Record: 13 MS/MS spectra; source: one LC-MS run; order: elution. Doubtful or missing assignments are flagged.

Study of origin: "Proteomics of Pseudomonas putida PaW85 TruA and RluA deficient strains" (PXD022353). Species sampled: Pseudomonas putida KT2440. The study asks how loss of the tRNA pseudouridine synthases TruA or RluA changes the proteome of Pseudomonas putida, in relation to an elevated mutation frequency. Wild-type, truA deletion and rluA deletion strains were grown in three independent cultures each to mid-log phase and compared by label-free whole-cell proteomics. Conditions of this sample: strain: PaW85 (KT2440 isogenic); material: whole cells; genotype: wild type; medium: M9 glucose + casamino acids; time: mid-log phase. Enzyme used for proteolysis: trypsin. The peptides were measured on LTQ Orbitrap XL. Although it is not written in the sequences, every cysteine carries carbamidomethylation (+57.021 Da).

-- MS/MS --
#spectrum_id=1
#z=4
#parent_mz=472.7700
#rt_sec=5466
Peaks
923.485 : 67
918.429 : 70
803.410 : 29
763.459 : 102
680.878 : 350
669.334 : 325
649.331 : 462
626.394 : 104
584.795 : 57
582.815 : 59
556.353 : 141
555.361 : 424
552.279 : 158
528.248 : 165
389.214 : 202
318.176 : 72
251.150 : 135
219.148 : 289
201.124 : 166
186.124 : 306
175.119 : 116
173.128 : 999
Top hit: SIAAGKPVAAVCHAPAVLR
Certainty: probable
Mods: only the fixed ones | Elemental formula: C83H142N26O22S | Intensity explained: 56% | Residues whose order the peaks leave open: S1-I2, A3-K6, P7-V8, A9-V11, P15-L18
Peak assignments: {"173.128": "a(2)", "175.119": "y(1)", "186.124": "int(GK)", "201.124": "b(2)", "555.361": "y(5)", "582.815": "y(11)^2", "626.394": "y(6)", "680.878": "y(13)^2", "763.459": "y(7)", "923.485": "y(8)"}

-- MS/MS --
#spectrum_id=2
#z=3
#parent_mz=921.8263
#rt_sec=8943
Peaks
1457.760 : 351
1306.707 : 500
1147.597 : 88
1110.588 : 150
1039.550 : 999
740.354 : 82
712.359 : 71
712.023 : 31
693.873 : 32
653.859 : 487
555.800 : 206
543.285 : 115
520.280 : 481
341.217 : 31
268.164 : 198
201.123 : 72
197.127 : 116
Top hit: SLVSLFAGKDEPAAAPVAPAAEKPAAER
Certainty: probable
Mods: none | Elemental formula: C123H199N33O39 | Intensity explained: 94% | Residues whose order the peaks leave open: S1-L2, V3-E11, P12-A15, P16-V17, P19-K23, P24-R28
Peak assignments: {"197.127": "int(PV)", "201.123": "b(2)", "268.164": "int(APV)", "520.280": "y(10)^2", "543.285": "y(5)", "555.800": "y(11)^2", "653.859": "y(13)^2", "1039.550": "y(10)", "1110.588": "y(11)", "1147.597": "b(11)", "1306.707": "y(13)", "1457.760": "b(15)"}

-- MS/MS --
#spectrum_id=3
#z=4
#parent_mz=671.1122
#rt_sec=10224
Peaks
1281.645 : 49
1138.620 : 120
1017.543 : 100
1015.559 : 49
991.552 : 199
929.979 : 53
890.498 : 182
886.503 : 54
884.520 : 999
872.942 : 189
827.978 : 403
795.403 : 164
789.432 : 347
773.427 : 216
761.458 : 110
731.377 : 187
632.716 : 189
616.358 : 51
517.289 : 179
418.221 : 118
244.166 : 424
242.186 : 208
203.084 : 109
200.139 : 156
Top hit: QVAPADKIIGVAQGNKEMVDVVGWR as its M+1 isotope
Certainty: unlikely
Other contenders: QVAPADKIIGVAQGDKEMVDVVGWR - unlikely
Peak assignments for the first candidate: {"200.139": "a(2)", "418.221": "y(3)", "517.289": "y(4)", "616.358": "y(5)", "872.942": "y(16)^2"}
Probably co-isolated: AMFTEAYAVIPK (2+, m/z 670.85): b(2) 203.084, y(2) 244.166, y(7) 761.458, y(8) 890.498, y(9) 991.552, y(10) 1138.620

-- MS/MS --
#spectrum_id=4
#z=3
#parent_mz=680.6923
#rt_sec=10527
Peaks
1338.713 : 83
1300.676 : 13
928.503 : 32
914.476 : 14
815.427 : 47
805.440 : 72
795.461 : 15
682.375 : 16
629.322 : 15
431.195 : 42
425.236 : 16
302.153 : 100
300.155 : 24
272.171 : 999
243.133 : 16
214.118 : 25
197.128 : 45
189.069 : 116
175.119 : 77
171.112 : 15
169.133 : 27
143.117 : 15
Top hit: MGIEPVIDEKLSVEIDPR
Certainty: confident
Mods: none | Elemental formula: C89H150N22O30S | Intensity explained: 92% | Residues whose order the peaks leave open: M1-G2, P5-I7, D8-K10, S12-V13, E14-D16
Peak assignments: {"143.117": "int(GI-CO)", "169.133": "int(PV-CO)", "171.112": "int(GI)", "175.119": "y(1)", "189.069": "b(2)", "197.128": "int(PV)", "243.133": "int(IE)", "272.171": "y(2)", "300.155": "int(GIE)", "302.153": "b(3)", "425.236": "int(PVID)", "431.195": "b(4)", "629.322": "y(5)", "682.375": "int(PVIDEK)", "805.440": "y(14)^2", "815.427": "y(7)", "928.503": "y(8)", "1300.676": "y(11)"}

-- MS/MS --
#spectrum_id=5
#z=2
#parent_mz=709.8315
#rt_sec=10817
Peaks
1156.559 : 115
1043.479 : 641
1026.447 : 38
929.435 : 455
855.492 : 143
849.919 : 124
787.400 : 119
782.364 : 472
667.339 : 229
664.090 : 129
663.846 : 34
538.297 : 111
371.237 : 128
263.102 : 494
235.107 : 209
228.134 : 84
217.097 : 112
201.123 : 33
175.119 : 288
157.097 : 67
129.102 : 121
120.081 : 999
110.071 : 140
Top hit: FDINFDESYIR
Certainty: confident
Mods: none | Elemental formula: C65H91N15O21 | Intensity explained: 78% | Residues whose order the peaks leave open: F1-D2, S8-I10
Peak assignments: {"120.081": "imm(F)", "175.119": "y(1)", "228.134": "int(IN)", "235.107": "a(2)", "263.102": "b(2)", "538.297": "y(4)", "667.339": "y(5)", "782.364": "y(6)", "929.435": "y(7)", "1026.447": "y(8)-NH3", "1043.479": "y(8)", "1156.559": "y(9)"}

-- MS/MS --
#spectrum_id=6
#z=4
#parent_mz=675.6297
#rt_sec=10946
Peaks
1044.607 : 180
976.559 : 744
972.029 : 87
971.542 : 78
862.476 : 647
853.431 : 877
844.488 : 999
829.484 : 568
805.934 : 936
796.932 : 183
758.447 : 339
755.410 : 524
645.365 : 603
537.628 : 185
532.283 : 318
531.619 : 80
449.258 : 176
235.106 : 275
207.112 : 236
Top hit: RNEALARPVLTSSNTLFAILDNKR
Certainty: probable
Mods: none | Elemental formula: C117H199N37O36 | Intensity explained: 64% | Residues whose order the peaks leave open: R1-N14, D21-R24
Peak assignments: {"532.283": "y(4)", "537.628": "b(15)^3", "645.365": "y(5)", "755.410": "b(14)^2", "758.447": "y(6)", "796.932": "b(15)-H2O^2", "805.934": "b(15)^2", "829.484": "y(7)", "862.476": "b(16)^2", "971.542": "b(18)^2", "976.559": "y(8)"}

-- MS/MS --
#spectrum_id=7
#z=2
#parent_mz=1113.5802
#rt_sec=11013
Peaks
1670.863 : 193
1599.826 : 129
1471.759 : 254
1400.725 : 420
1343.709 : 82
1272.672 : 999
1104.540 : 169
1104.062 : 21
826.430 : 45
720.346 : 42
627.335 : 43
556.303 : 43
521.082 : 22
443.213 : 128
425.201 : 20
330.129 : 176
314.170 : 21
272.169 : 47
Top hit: EAEIIAQAGAPGALTIATNMAGR
Certainty: probable
Mods: none | Elemental formula: C94H160N28O32S | Intensity explained: 91% | Residues whose order the peaks leave open: E1-E3, P11-I16, A17-R23
Peak assignments: {"314.170": "int(AEI)", "330.129": "b(3)", "425.201": "b(4)-H2O", "443.213": "b(4)", "556.303": "b(5)", "627.335": "b(6)", "720.346": "y(7)", "826.430": "b(8)", "1272.672": "y(13)", "1343.709": "y(14)", "1400.725": "y(15)", "1471.759": "y(16)", "1599.826": "y(17)", "1670.863": "y(18)"}

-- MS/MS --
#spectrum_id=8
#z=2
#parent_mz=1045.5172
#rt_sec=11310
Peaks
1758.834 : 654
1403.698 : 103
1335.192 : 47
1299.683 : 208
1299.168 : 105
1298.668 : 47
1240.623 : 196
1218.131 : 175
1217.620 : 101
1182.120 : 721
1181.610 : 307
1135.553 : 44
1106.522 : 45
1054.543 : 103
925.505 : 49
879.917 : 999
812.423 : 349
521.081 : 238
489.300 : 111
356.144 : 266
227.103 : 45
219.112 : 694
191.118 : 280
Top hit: AFIPEEYWEIHADLGTAK
Certainty: probable
Mods: none | Elemental formula: C98H140N22O29 | Intensity explained: 65% | Residues whose order the peaks leave open: A1-F2, P4-E6, H11-D13, L14-K18
Peak assignments: {"191.118": "a(2)", "219.112": "b(2)", "227.103": "int(PE)", "356.144": "int(PEE)", "489.300": "y(5)", "812.423": "y(8)", "879.917": "y(15)^2", "925.505": "y(9)", "1054.543": "y(10)", "1240.623": "y(11)", "1403.698": "y(12)", "1758.834": "y(15)"}

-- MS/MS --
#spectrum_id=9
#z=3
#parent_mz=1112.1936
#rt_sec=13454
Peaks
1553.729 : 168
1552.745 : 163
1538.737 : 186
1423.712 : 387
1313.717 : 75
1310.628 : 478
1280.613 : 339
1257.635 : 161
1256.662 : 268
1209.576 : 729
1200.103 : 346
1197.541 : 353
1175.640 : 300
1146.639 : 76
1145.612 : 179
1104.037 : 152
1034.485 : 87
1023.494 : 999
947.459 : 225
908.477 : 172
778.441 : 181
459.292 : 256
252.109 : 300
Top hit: RGEYDLNVSYLIDNQSSQAWSGNMFAQLK
Certainty: probable
Mods: none | Elemental formula: C146H220N40O48S | Intensity explained: 30% | Residues whose order the peaks leave open: R1-V8, N14-F25, A26-K29
Peak assignments: {"459.292": "y(4)", "947.459": "b(8)", "1034.485": "b(9)", "1197.541": "b(10)", "1310.628": "b(11)", "1423.712": "b(12)", "1538.737": "b(13)"}

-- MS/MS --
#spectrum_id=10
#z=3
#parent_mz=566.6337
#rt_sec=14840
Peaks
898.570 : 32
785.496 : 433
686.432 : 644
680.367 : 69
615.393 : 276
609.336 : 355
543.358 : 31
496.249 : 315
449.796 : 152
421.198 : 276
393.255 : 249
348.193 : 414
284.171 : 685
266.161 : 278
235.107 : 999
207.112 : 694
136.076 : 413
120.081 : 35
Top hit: AYLSDLLNQALAYSR
Certainty: probable
Mods: none | Elemental formula: C76H120N20O24 | Intensity explained: 51% | Residues whose order the peaks leave open: A1-Y2, S4-Q9, A12-R15
Peak assignments: {"136.076": "imm(Y)", "207.112": "a(2)", "235.107": "b(2)", "348.193": "b(3)", "496.249": "y(4)", "609.336": "y(5)", "680.367": "y(6)"}

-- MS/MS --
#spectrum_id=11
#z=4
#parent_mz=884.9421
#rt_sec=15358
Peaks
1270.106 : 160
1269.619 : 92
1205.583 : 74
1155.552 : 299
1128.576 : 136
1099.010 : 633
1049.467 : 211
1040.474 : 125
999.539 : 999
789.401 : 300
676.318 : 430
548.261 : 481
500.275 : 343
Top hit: NMFQAMEQTLAEHHASISAVIVEPLIQGAGGMR
Certainty: probable
Mods: none | Elemental formula: C152H246N44O47S3 | Intensity explained: 95% | Residues whose order the peaks leave open: N1-A19, P24-L25, G28-R33
Peak assignments: {"500.275": "y(10)^2", "548.261": "y(6)", "676.318": "y(7)", "789.401": "y(8)", "999.539": "y(10)", "1040.474": "b(19)-H2O^2", "1049.467": "b(19)^2", "1099.010": "b(20)^2", "1128.576": "y(11)", "1155.552": "b(21)^2", "1269.619": "b(23)^2"}

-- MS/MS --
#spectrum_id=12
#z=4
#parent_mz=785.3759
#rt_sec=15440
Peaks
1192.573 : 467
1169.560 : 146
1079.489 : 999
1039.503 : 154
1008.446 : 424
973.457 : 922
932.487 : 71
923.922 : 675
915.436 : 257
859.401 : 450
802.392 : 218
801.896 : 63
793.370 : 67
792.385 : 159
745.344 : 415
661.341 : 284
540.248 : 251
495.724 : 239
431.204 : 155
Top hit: RYQVNMSEALVEDLSAYEHFNAFFTR as its M+1 isotope
Certainty: probable
Mods: none | Elemental formula: C141H205N37O43S | Intensity explained: 93% | Residues whose order the peaks leave open: R1-N5, S7-E8, S15-E18, H19-R26
Peak assignments: {"431.204": "b(3)-NH3", "495.724": "b(8)-H2O^2", "540.248": "b(9)^2", "661.341": "b(5)", "745.344": "y(12)^2", "792.385": "b(6)", "793.370": "y(13)-NH3^2", "801.896": "y(13)^2", "802.392": "y(13)^2 13C", "859.401": "y(14)^2", "923.922": "y(15)^2", "973.457": "y(16)^2", "1008.446": "b(8)", "1039.503": "y(8)", "1079.489": "b(9)", "1192.573": "b(10)"}

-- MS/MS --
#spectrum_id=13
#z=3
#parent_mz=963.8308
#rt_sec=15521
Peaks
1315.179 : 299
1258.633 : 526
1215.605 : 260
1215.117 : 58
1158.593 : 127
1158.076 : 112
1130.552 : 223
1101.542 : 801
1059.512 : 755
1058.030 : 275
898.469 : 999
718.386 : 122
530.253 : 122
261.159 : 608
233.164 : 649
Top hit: FLLSNLSGFDPARDLLAPEDMLALDR
Certainty: probable
Mods: none | Elemental formula: C129H205N33O40S | Intensity explained: 93% | Residues whose order the peaks leave open: F1-L2, G8-D10, P11-L16, P18-D20, M21-R26
Peak assignments: {"233.164": "a(2)", "261.159": "b(2)", "530.253": "y(9)^2", "718.386": "y(6)", "898.469": "y(16)^2", "1058.030": "y(19)^2", "1059.512": "y(9)", "1101.542": "y(20)^2", "1130.552": "y(10)", "1158.076": "y(21)^2", "1215.117": "y(22)^2", "1258.633": "y(23)^2", "1315.179": "y(24)^2"}